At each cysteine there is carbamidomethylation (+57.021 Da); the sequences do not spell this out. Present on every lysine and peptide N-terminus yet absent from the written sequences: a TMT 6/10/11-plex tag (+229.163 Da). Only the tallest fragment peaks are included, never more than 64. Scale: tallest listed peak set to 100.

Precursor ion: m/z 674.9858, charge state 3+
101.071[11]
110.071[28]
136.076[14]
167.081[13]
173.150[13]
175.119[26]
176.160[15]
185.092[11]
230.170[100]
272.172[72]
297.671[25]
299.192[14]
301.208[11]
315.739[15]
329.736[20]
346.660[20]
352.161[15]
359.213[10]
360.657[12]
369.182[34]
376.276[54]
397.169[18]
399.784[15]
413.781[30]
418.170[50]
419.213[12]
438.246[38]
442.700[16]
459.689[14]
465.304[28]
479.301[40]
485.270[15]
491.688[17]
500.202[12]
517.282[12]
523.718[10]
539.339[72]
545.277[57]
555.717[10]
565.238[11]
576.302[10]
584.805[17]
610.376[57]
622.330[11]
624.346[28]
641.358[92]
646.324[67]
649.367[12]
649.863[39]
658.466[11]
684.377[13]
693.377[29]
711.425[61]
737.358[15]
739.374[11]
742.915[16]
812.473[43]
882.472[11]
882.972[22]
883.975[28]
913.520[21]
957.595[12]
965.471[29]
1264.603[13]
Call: S[Phospho]WHDM[Oxidation]QTTTAYK, 0.99
Monoisotopic mass: 2021.9324 Da
Share of listed intensity explained: 40%
Bonds covered: 10 of 11
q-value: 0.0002
Ion assignments: 230.170 is tag ion, 539.339 is y2, 711.425 is y4, 610.376 is y3, 376.276 is y1, 418.170 is b4 2+, 812.473 is y5, 369.182 is b4-H3PO4 2+, 110.071 is imm(H), 913.520 is y6, 397.169 is b1, 491.688 is b5 2+, 442.700 is b5-H3PO4 2+, 485.270 is b2-H3PO4, 737.358 is b4-H3PO4, 136.076 is imm(Y), 360.657 is b3 2+, 565.238 is b2-H2O, 622.330 is b3-H3PO4, 101.071 is imm(Q), 555.717 is b6 2+

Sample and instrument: Material from Rattus norvegicus was analysed. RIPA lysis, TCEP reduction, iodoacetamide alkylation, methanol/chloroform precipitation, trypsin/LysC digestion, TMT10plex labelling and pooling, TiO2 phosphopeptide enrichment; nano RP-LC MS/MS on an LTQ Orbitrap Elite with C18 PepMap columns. Experimental condition: strain: INS-1E; material: cell lysate; medium: Krebs-Ringer bicarbonate HEPES buffer; extract: TiO2 phosphopeptide-enriched; multiplexed conditions: high glucose 16.7 mM and low glucose 2.5 mM at 5, 30 and 60 min. Digestion: trypsin. Measurements were performed with LTQ Orbitrap Elite as the instrument.